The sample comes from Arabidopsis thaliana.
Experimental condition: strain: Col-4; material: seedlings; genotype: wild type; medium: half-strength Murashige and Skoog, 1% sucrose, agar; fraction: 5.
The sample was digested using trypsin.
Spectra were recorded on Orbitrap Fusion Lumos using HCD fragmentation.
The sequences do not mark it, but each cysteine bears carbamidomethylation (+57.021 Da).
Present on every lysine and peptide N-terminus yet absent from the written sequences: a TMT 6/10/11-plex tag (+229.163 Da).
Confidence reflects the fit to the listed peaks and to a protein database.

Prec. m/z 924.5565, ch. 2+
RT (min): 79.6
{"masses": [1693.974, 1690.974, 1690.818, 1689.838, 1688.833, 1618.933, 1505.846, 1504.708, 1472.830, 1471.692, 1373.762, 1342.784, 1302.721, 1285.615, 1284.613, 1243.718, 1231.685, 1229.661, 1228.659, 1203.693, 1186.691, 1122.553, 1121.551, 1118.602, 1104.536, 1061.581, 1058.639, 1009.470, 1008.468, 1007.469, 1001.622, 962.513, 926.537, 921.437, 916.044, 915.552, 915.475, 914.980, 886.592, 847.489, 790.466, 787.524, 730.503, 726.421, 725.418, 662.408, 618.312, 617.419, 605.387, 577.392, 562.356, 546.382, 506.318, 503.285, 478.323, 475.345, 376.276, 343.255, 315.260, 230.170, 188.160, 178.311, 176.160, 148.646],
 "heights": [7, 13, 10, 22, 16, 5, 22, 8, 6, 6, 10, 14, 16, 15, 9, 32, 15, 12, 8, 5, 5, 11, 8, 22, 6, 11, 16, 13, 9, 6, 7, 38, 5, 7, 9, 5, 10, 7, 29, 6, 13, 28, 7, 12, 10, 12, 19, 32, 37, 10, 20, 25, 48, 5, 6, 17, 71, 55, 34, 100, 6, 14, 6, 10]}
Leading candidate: IYVGQGDVGIAAVK
Confidence in the match: confident, 99%
PTMs: only the fixed ones
Molecular formula: C79[13C]8H144N18[15N]2O23
Calculated mass: 1847.0922 Da
Precursor error: +3.4 ppm
Explained intensity: 71%
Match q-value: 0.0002
Neutral mass: 1847.098 Da
Annotation:
230.170  intact tag
315.260  a1
343.255  b1
376.276  y1
475.345  y2
478.323  a2
506.318  b2
546.382  y3
577.392  a3
605.387  b3
617.419  y4
662.408  b4
730.503  y5
787.524  y6
790.466  b5
847.489  b6
886.592  y7
915.552  parent-H2O 2+
916.044  parent-NH3 2+
962.513  b7
1001.622  y8
1058.639  y9
1061.581  b8
1118.602  b9
1186.691  y10
1203.693  a10
1231.685  b10
1243.718  y11
1302.721  b11
1342.784  y12
1373.762  b12
1472.830  b13
1505.846  y13